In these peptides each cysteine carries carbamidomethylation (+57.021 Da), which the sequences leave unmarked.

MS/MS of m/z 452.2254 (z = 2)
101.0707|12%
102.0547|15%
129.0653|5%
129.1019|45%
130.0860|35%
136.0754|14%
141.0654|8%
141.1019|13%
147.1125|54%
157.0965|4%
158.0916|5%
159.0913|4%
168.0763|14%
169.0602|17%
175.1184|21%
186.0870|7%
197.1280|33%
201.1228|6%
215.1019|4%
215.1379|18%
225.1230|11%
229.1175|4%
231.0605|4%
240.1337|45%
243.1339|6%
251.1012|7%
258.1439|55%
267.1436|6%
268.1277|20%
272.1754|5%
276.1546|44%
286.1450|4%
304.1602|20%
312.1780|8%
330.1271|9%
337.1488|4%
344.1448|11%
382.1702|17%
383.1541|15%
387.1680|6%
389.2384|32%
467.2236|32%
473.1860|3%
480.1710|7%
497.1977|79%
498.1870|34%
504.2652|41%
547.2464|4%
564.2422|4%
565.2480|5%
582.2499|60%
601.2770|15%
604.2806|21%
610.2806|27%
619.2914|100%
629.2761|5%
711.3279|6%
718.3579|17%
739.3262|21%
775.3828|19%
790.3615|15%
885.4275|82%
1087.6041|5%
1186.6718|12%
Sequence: QGVDDIEK
Match probability: 99%
Chemical formula: C37H62N10O16
Calculated monoisotopic mass: 902.4345 Da
Explained intensity: 65%
Backbone bonds with an ion: 7 of 7
Observed mass: 902.436 Da
Residues the ladder does not order: none
Matched peaks: 147.1125 -> y1 +K, 276.1546 -> y2 +E, 389.2384 -> y3 +I, 504.2652 -> y4 +D, 619.2914 -> y5 +D, 718.3579 -> y6 +V, 775.3828 -> y7 +G, 186.0870 -> b2 +QG, 129.1019 -> y1-H2O, 130.0860 -> y1-NH3, 258.1439 -> y2-H2O, 601.2770 -> y5-H2O, 168.0763 -> b2-H2O, 169.0602 -> b2-NH3, 267.1436 -> b3-H2O, 268.1277 -> b3-NH3, 382.1702 -> b4-H2O, 383.1541 -> b4-NH3, 497.1977 -> b5-H2O, 498.1870 -> b5-NH3, 610.2806 -> b6-H2O, 739.3262 -> b7-H2O, 101.0707 -> a1, 158.0916 -> a2, 157.0965 -> internal-GV, 201.1228 -> internal-DI-CO, 215.1019 -> internal-VD, 215.1379 -> internal-IE-CO, 225.1230 -> internal-IE-H2O, 229.1175 -> internal-DI, 231.0605 -> internal-DD, 243.1339 -> internal-IE, 330.1271 -> internal-VDD, 344.1448 -> internal-DDI, 473.1860 -> internal-DDIE, 102.0547 -> E immonium

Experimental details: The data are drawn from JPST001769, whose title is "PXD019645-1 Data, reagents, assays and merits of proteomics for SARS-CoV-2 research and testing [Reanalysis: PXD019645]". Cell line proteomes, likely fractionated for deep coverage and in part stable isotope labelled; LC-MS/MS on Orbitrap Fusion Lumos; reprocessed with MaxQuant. The peptides result from digestion with trypsin. Measurements were performed with Orbitrap Fusion Lumos as the instrument.